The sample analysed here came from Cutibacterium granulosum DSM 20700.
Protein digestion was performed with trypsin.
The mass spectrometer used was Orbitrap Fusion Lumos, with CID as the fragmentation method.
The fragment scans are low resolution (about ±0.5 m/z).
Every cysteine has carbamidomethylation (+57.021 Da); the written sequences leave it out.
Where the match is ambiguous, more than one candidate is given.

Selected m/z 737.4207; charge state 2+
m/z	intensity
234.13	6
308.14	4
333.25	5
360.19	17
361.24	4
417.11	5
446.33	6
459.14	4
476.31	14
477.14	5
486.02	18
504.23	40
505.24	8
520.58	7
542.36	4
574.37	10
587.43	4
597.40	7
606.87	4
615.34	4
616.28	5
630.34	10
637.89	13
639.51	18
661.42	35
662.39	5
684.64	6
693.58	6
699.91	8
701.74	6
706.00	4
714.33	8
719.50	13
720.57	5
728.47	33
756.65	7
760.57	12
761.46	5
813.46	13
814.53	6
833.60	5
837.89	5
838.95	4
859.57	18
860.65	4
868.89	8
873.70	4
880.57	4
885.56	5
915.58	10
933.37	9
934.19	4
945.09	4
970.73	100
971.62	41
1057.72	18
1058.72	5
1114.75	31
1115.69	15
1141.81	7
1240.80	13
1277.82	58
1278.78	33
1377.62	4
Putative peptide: PVYGSPLVSQLVSK (0.99)
Formula: C68H112N16O20
Calculated monoisotopic mass: 1472.8239 Da
Share of listed intensity explained: 75%
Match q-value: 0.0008
Protein: Small ribosomal subunit protein uS7 (rpsG, U1F6Y1)
Measured neutral mass: 1472.827 Da
Peptide ends: one end was not made by the enzyme
Order not fixed by the main ion series: P1-V2, S13-K14
Assigned peaks: 234.13 -> y2, 333.25 -> y3, 446.33 -> y4, 574.37 -> y5, 661.42 -> y6, 760.57 -> y7, 873.70 -> y8, 970.73 -> y9, 486.02 -> y9 2+, 1057.72 -> y10, 1114.75 -> y11, 1277.82 -> y12, 639.51 -> y12 2+, 360.19 -> b3, 417.11 -> b4, 504.23 -> b5, 714.33 -> b7, 813.46 -> b8, 1141.81 -> b11, 1240.80 -> b12, 630.34 -> y12-H2O 2+, 476.31 -> a5, 728.47 -> prec-H2O 2+, 361.24 -> b3 isotope, 505.24 -> b5 isotope, 662.39 -> y6 isotope, 761.46 -> y7 isotope, 814.53 -> b8 isotope, 971.62 -> y9 isotope, 1058.72 -> y10 isotope, 1115.69 -> y11 isotope, 1278.78 -> y12 isotope